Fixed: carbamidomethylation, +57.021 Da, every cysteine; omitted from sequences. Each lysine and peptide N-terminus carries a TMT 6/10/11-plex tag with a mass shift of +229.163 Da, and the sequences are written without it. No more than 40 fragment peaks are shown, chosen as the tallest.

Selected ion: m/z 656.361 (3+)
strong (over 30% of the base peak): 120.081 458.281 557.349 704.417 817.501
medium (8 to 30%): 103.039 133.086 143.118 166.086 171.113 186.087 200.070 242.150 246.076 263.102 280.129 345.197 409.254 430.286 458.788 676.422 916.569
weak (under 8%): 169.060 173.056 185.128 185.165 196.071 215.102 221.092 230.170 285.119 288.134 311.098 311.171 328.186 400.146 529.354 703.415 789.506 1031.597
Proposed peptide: DIVFLVDGSSALGLANF
Estimated confidence: 0.99
Modified residues: only the fixed ones
Formula: C88[13C]4H144N19[15N]O27
Calculated monoisotopic mass: 1966.0614 Da
Intensity explained: 83%
Cleavages seen: 9 of 16
From protein: Collagen alpha-3(VI) chain (COL6A3, P12111)
Position in protein: 445-461
Species: Homo sapiens
Measured neutral mass: 1966.061 Da
Order not fixed by the main ion series: G8-A15
Ions assigned: 120.081: immonium F | 143.118: int LG-CO | 166.086: y(1) | 171.113: int LG | 173.056: int DG | 185.128: int AL | 186.087: int AN | 215.102: int VD | 230.170: tag ion | 242.150: int ALG | 263.102: y(2)-NH3 | 280.129: y(2) | 328.186: int LVD | 345.197: b(1) | 430.286: a(2) | 458.281: b(2) | 529.354: a(3) | 557.349: b(3) | 676.422: a(4) | 704.417: b(4) | 789.506: a(5) | 817.501: b(5) | 916.569: b(6) | 1031.597: b(7)

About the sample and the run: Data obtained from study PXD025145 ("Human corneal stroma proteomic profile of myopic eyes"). The sample under study is from Homo sapiens. The sample: run type: fraction series; material: corneal stroma tissue (surgical lenticule); clinical group: myopia; tmt channels: low myopia (3 pools) and high myopia (3 pools); fraction: fraction 11. The peptides come from proteins digested with trypsin. These are HCD spectra acquired on Q Exactive.